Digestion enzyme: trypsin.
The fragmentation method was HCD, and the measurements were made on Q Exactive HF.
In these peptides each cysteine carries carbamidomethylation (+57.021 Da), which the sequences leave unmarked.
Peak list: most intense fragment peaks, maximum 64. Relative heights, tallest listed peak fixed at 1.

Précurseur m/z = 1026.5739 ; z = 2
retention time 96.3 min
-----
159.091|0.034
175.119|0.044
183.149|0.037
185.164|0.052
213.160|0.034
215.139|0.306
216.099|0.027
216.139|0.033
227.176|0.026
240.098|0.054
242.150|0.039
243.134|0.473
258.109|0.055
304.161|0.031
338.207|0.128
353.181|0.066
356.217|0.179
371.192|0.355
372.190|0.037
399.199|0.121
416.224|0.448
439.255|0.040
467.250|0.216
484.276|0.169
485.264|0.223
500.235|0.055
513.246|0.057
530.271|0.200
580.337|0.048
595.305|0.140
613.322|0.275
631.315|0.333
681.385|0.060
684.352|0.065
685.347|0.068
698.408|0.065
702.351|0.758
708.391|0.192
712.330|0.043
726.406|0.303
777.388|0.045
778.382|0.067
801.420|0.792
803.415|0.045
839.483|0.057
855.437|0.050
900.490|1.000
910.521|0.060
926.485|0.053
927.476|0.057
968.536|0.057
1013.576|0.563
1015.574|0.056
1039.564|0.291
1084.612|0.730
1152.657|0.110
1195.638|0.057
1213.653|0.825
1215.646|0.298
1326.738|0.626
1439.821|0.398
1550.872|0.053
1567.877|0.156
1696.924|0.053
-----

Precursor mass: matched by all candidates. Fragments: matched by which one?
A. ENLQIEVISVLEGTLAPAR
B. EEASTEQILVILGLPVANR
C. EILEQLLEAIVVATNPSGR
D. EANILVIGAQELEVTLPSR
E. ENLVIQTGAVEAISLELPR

Selected: C, EILEQLLEAIVVATNPSGR.

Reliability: almost certain, 99%
Interpreted peaks:
900.490: y9
1213.653: y12
801.420: y8
702.351: y7
1084.612: y11
1326.738: y13
1013.576: y10
243.134: b2
416.224: y4
1439.821: y14
371.192: int(LEQ)
631.315: y6
215.139: a2
726.406: b6
1039.564: b9
613.322: b5
485.264: b4
467.250: b4-H2O
530.271: y5
708.391: b6-H2O
356.217: b3
484.276: int(ILEQ)
1567.877: y15
595.305: b5-H2O
338.207: b3-H2O
399.199: y4-NH3
1152.657: b10
353.181: int(LEQ-H2O)
698.408: a6
513.246: y5-NH3
1195.638: y12-H2O
839.483: b7
968.536: b8
258.109: int(EQ)
240.098: int(EQ-H2O)
1550.872: y15-NH3
1696.924: y16
185.164: int(IV-CO)
175.119: y1
242.150: int(QL)
213.160: int(IV)
216.099: int(TN)
227.176: int(IL)